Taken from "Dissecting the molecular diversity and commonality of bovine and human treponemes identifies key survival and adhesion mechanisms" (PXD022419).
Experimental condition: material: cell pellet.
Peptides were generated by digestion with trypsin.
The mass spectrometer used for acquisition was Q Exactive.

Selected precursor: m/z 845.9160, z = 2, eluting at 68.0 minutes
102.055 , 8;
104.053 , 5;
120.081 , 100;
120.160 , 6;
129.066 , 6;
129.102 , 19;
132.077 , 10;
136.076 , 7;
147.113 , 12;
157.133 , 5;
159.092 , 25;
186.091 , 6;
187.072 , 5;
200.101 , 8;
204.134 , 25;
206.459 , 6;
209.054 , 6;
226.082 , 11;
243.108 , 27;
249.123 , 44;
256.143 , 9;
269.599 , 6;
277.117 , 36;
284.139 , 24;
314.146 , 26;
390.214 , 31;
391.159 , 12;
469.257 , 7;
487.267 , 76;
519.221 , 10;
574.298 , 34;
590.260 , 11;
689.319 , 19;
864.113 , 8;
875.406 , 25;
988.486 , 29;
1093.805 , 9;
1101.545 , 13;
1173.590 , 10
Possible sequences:
  FENQALLWDSPWGK | 0.99
Modifications: none | Formula: C80H111N19O22 | Precursor mass error: +1.4 ppm | Matched intensity: 84% | Bond coverage: 12 of 13 | Source protein: Cysteine--tRNA ligase (cysS, A0A0B7GS82) | Protein positions: 200-213 | Neutral mass: 1689.817 Da
Ion assignments:
147.113 y1
204.134 y2
390.214 y3
487.267 y4
574.298 y5
689.319 y6
875.406 y7
988.486 y8
277.117 b2
391.159 b3
519.221 b4
590.260 b5
129.102 y1-H2O
469.257 y4-H2O
249.123 a2
200.101 QA internal
243.108 NQ internal
256.143 PW-CO internal
284.139 PW internal
314.146 NQA internal
102.055 immonium E
120.081 immonium F
159.092 immonium W